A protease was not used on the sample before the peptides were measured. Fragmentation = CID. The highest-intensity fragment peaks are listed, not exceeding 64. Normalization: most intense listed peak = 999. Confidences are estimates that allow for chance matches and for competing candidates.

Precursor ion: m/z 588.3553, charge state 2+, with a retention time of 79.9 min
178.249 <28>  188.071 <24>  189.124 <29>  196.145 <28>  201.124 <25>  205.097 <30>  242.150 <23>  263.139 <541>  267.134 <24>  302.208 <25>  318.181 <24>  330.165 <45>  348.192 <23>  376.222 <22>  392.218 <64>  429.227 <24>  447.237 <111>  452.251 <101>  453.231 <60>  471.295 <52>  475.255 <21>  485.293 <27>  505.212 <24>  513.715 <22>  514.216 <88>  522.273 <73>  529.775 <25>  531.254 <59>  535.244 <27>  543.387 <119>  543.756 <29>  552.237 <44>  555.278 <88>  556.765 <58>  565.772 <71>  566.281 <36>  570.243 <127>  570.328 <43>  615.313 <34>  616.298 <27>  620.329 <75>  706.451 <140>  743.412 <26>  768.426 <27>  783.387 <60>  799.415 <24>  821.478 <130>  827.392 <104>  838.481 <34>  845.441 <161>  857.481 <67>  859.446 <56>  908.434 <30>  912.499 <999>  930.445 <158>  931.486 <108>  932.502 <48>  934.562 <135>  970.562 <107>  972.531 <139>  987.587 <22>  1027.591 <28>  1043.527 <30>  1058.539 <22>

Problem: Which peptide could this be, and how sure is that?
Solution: QLIDYKILGL
Estimated confidence: 99%

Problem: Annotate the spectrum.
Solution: y2 = 189.124 | y3 = 302.208 | y5 = 543.387 | y6 = 706.451 | y7 = 821.478 | y8 = 934.562 | b2 = 242.150 | b8 = 987.587 | b4-H2O = 452.251 | b4-NH3 = 453.231 | b5-H2O = 615.313 | b5-NH3 = 616.298 | b6-H2O = 743.412 | b7-NH3 = 857.481 | b8-NH3 = 970.562 | b8-H2O++ = 485.293 | b9-NH3 = 1027.591

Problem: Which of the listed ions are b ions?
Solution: b2 and b8.